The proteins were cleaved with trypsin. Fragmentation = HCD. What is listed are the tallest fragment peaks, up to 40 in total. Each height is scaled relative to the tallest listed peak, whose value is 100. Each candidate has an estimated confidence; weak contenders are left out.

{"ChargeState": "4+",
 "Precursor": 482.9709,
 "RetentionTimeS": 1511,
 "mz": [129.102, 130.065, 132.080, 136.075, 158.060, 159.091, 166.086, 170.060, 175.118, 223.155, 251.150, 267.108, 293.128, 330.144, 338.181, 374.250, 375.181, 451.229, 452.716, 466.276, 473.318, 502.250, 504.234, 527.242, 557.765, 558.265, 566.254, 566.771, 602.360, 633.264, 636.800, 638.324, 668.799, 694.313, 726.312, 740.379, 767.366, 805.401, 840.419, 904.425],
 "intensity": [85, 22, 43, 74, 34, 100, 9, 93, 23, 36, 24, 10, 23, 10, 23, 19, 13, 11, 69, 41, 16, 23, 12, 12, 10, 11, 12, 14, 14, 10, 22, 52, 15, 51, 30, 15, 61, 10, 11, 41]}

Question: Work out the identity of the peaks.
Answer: 136.08 -> Imm-Y, 159.09 -> Imm-W, 175.12 -> y1, 267.11 -> internal HE, 338.18 -> y2, 375.18 -> y6-H2O(2+), 452.72 -> y7(2+), 466.28 -> y3, 502.25 -> y8(2+), 527.24 -> y13(3+), 557.77 -> y9-H2O(2+), 558.27 -> y9-H2O(2+) 13C, 566.77 -> y9(2+), 633.26 -> b5-NH3, 636.80 -> y11-CH4SO(2+), 638.32 -> y5, 668.80 -> y11(2+), 694.31 -> y12-CH4SO(2+), 726.31 -> y12(2+), 767.37 -> y6, 904.43 -> y7

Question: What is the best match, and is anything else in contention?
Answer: WYKDGM[Oxidation]EVHEGDKYR
ID confidence: 99%

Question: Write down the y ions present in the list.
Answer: y1, y2, y3, y5, y6, y7, y8, y9, y11, y12 and y13.

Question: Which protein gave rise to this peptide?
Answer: Titin (TTN, Q8WZ42), residues 2207 to 2221.